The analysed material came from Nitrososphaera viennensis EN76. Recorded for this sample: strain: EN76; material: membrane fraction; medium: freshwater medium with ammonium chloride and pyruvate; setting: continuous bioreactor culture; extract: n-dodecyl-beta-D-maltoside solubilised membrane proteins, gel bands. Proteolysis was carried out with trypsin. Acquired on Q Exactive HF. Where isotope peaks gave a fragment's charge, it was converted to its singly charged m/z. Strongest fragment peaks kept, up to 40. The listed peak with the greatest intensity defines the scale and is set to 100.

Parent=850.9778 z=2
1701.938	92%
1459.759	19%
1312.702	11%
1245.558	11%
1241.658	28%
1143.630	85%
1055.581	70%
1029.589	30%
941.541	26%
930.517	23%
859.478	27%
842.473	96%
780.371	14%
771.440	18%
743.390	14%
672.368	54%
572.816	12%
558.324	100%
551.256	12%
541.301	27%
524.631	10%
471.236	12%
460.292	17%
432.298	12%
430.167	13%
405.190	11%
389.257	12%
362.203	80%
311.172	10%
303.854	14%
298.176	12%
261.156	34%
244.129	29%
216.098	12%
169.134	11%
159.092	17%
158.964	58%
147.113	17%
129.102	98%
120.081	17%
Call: KLFAWNVAVNPVTNK
Probability correct: 0.99
Runners-up: none
Modifications: none; Formula: C80H125N21O20; Theoretical neutral mass: 1699.9410 Da; Error: +0.0 ppm; Intensity explained: 81%; Bonds covered: 12 of 14; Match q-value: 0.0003; Order not shown by the fragments: K1-L2, P11-V12
Peak annotations:
ion	m/z
Imm-F	120.08
y1-H2O	129.10
y1	147.11
Imm-W	159.09
int. TN	216.10
y2-NH3	244.13
y2	261.16
int. PVT	298.18
int. VNP	311.17
y3	362.20
b3	389.26
int. FAW	405.19
a4	432.30
b4	460.29
int. AWNV	471.24
y5-NH3	541.30
y5	558.32
y6	672.37
b6-NH3	743.39
y7	771.44
y8	842.47
b7	859.48
b8	930.52
y9	941.54
b9	1029.59
y10	1055.58
b10	1143.63
y11	1241.66
y12	1312.70
y13	1459.76